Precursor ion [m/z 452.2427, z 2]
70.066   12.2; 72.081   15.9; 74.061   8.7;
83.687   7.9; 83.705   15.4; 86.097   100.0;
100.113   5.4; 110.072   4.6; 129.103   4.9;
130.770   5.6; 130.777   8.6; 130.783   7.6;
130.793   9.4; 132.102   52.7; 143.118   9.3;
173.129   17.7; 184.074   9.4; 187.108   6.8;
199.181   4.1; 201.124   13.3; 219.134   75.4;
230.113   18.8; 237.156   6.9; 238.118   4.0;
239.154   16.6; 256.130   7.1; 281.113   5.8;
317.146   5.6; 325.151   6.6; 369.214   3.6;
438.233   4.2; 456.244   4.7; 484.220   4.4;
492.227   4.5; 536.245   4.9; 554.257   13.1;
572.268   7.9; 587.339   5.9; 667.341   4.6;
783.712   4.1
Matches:
  TQSPGTLSL [99%]
Modifications: none
Elemental formula: C38H66N10O15
Intensity explained: 64%
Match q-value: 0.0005
From protein: Immunoglobulin kappa variable 3-20 (IGKV3-20, P01619)
Protein positions: 25-33
Measured neutral mass: 902.471 Da
Fragment matches:
| m/z | ion |
|---|---|
| 132.10 | y1 |
| 219.13 | y2 |
| 587.34 | y6 |
| 230.11 | b2 |
| 317.15 | b3 |
| 572.27 | b6 |
| 201.12 | y2-H2O |
| 554.26 | b6-H2O |
| 667.34 | b7-H2O |
| 74.06 | a1 |
| 238.12 | internal PGT-H2O |
| 256.13 | internal PGT |
| 369.21 | internal PGTL |
| 456.24 | internal PGTLS |
| 70.07 | imm P |
| 86.10 | imm L/I |

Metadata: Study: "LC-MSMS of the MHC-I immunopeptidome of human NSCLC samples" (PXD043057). The sample analysed here came from Homo sapiens. Sample conditions: material: lung tumor tissue; clinical group: non-small cell lung carcinoma; extract: MHC class I immunoprecipitation (W6/32), eluted peptides. The workflow contained no protease digestion step. Instrument: orbitrap.